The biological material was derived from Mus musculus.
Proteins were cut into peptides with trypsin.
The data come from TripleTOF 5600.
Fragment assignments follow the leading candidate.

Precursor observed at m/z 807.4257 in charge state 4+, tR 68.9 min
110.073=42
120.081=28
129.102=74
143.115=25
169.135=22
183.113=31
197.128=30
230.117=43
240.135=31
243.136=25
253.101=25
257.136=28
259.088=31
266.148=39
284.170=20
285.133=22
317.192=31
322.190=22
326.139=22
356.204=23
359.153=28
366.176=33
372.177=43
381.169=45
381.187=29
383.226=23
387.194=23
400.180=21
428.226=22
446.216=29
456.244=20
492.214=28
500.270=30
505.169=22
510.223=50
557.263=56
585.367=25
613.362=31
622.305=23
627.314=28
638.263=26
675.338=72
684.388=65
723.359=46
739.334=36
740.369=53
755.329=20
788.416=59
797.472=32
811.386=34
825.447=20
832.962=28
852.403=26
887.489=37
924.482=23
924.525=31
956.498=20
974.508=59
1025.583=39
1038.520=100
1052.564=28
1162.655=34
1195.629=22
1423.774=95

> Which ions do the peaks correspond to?
381.187: y3 +M[Oxidation]SK, 510.223: y4 +E, 739.334: y6 +TQ, 852.403: y7 +L, 1038.520: y9 +SV, 387.194: b3 +KEE, 500.270: b4 +L, 613.362: b5 +I, 684.388: b6 +A, 797.472: b7 +I, 1025.583: b9 +LD, 1162.655: b10 +H, 1423.774: b12 +FN, 832.962: b14^2+ +IQ, 129.102: y1-H2O, 492.214: y4-H2O, 675.338: y6-CH4SO, 788.416: y7-CH4SO, 887.489: y8-CH4SO, 723.359: y13-H2O^2+, 240.135: b2-H2O, 585.367: a5, 372.177: int EEL, 456.244: int IQVD, 110.073: imm(H), 120.081: imm(F)

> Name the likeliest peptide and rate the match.
KEELIAILDHFNIQVDNPVSVLTQEM[Oxidation]SK
Estimated probability: 99%
Other contenders: nothing close

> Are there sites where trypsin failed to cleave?
After K1; 1 in total.

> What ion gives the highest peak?
The peak at m/z 1038.520 comes from y9, that is, the last 9 residues (SVLTQEMSK), charge 1+.

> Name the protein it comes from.
Structural maintenance of chromosomes protein 6 (Smc6, Q924W5), residues 174 to 201.